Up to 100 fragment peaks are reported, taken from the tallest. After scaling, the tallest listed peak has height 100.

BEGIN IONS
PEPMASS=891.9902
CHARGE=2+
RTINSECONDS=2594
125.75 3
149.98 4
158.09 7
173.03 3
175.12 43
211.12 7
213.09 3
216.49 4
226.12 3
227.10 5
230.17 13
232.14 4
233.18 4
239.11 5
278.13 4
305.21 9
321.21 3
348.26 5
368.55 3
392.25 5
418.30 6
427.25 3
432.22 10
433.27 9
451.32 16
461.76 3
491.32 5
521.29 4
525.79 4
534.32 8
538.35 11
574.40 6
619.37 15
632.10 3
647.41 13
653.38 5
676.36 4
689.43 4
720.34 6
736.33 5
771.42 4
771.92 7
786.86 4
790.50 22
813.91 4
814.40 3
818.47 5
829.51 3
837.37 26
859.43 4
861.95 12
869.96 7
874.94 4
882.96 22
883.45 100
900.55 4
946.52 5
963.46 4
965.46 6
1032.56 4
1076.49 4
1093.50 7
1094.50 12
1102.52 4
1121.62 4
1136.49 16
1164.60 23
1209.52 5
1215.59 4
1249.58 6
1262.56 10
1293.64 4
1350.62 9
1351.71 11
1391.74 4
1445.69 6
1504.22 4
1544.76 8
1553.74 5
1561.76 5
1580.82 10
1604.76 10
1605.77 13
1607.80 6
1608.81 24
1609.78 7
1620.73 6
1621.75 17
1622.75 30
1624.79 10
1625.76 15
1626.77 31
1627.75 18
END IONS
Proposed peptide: (tmtpro)-SVQPLADDDSK(tmtpro), 90%
PTMs: a TMTpro tag on the N-terminus and a TMTpro tag on K11 | Theoretical neutral mass: 1781.9656 Da | Mass error: +0.1 ppm | Share of listed intensity explained: 11% | Backbone bonds with an ion: 8 of 10 | Species: Mus musculus | Order not shown by the fragments: P4-L5
Matched peaks: 305.21 [cleaved tag]; 392.25 [b1]; 451.32 [y1]; 491.32 [b2]; 538.35 [y2]; 619.37 [b3]; 653.38 [y3]; 829.51 [b5]; 900.55 [b6]; 1164.60 [y8]; 1391.74 [y10]

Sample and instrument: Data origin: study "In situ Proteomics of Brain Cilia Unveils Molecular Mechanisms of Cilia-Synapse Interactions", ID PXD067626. The material is from Mus musculus. Proteins were proteolysed with trypsin. Ions fragmented via HCD.